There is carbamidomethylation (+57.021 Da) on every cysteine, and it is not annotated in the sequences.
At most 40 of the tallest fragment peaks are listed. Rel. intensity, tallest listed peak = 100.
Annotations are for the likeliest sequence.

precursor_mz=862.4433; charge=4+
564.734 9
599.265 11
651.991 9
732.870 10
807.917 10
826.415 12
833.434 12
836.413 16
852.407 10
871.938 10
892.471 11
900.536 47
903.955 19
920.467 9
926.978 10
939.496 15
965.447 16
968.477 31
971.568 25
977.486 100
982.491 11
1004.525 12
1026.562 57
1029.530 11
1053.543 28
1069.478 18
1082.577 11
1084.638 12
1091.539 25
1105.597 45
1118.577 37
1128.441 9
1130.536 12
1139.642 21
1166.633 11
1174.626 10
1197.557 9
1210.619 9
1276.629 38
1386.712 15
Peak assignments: y19+++ = 651.99, y15++ = 807.92, b9+ = 826.42, y16++ = 836.41, y17++ = 871.94, y8+ = 892.47, y18-NH3++ = 920.47, b10+ = 939.50, y19-H2O++ = 968.48, y19++ = 977.49, y9+ = 1029.53, b11+ = 1053.54, y21++ = 1091.54, b12+ = 1166.63, y13+ = 1386.71
Proposed peptide: AITGEGPSLINLVIDPNAGVESGNVHAFNKPTSK 0.90
Formula: C151H244N42O50
Calculated mass: 3445.7841 Da
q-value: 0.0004
Residues the ladder does not order: A1-L9, I14-D15, P16-N17, V20-E21, S22-V25, A27-K34

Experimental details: Taxonomy: Polytomella sp. SAG 198.80. Sample conditions: strain: SAG 198.80; material: cells; medium: HAP medium with acetate (1 gC/L); time: exponential growth phase. The digest was prepared with trypsin. Instrument used: Q Exactive HF.